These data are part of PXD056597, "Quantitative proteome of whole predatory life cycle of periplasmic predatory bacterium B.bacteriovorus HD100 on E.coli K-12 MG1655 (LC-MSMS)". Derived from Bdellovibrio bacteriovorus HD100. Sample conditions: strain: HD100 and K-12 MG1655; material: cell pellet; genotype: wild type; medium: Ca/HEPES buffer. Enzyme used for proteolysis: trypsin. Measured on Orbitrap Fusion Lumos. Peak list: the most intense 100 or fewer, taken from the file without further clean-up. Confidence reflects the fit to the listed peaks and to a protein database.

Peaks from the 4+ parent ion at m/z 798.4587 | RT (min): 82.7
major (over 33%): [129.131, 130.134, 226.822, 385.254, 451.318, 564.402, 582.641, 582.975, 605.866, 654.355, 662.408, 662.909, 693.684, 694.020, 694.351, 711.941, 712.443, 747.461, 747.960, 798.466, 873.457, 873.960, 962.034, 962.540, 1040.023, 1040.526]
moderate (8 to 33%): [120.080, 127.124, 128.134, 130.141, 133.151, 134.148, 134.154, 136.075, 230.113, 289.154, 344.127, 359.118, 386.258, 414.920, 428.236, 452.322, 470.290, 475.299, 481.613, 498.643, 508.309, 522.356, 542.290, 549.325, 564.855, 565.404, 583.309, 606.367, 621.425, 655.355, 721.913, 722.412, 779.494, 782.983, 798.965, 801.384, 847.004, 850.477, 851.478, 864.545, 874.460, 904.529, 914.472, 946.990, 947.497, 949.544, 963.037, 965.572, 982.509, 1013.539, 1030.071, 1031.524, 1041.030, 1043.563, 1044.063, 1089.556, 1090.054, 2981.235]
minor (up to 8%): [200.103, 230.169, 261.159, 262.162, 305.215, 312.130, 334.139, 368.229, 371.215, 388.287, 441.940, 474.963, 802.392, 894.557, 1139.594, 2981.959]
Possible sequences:
  (tmtpro)-SK(tmtpro)DASLLVAAQDDYLQNSVLK(tmtpro), firm, 99%
Modifications: a TMTpro tag on the N-terminus, a TMTpro tag on K2 and a TMTpro tag on K21
Calculated monoisotopic mass: 3189.8067 Da
Share of listed intensity explained: 42%
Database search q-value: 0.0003
From protein: Adventurous gliding motility protein U (Bd2374, Q6MKL4)
Location: 444-464
Neutral mass: 3189.806 Da
Residues whose order the peaks leave open: S1-D3, A4-S5, L15-Q16, N17-V19
Identified fragments: 127.124 reporter | 128.134 reporter | 129.131 reporter | 130.134 reporter | 130.141 reporter | 133.151 reporter | 134.148 reporter | 134.154 reporter | 136.075 Imm-Y | 305.215 intact tag | 359.118 int QDD | 451.318 y1 | 452.322 y1 13C | 470.290 b3^2 | 549.325 b5^2 | 564.402 y2 | 565.404 y2 13C | 605.866 b6^2 | 606.367 b6^2 13C | 662.408 b7^2 | 662.909 b7^2 13C | 711.941 b8^2 | 712.443 b8^2 13C | 747.461 b9^2 | 747.960 b9^2 13C | 782.983 b10^2 | 847.004 b11^2 | 864.545 y5 | 904.529 b12^2 | 962.034 b13^2 | 962.540 b13^2 13C | 963.037 b13^2 13C2 | 1043.563 b14^2 | 1044.063 b14^2 13C